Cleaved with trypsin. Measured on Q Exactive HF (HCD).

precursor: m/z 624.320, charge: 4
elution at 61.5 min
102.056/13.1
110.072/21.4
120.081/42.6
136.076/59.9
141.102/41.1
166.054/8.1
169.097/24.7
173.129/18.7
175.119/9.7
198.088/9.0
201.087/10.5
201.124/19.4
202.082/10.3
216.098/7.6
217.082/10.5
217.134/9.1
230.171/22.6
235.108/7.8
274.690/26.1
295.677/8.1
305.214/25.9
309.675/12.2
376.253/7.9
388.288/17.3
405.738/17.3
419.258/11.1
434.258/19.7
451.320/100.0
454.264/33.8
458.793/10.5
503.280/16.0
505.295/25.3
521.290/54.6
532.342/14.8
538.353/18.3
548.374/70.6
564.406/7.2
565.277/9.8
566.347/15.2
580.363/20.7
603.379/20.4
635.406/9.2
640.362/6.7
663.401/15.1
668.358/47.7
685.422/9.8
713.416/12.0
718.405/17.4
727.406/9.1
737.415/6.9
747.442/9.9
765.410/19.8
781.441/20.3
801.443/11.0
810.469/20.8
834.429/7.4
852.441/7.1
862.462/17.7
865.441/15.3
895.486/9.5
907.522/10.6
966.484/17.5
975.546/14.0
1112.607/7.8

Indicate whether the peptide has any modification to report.
Yes. Present: a TMTpro tag on the N-terminus and a TMTpro tag on K17.

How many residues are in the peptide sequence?
Residue count: 17.

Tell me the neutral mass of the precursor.
By the relation M = (m/z − 1.00728) × 4, M is 2493.251 Da.

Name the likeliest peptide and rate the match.
[+304.2071]-ESPFSNYAEVSETNSPK[+304.2071] - 99%

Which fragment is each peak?
451.320  y1+
548.374  y2+
136.076  Imm-Y
521.290  b2+
120.081  Imm-F
274.690  y2++
305.214  cleaved tag
765.410  b4+
434.258  b1+
966.484  b6+
503.280  b2-H2O+
102.056  Imm-E
635.406  y3+
834.429  b5-H2O+
852.441  b5+
737.415  a4+

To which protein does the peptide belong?
Protein TIC 40, chloroplastic (TIC40, Q9FMD5), residues 246 to 262 (other genes whose proteins hold it: 2).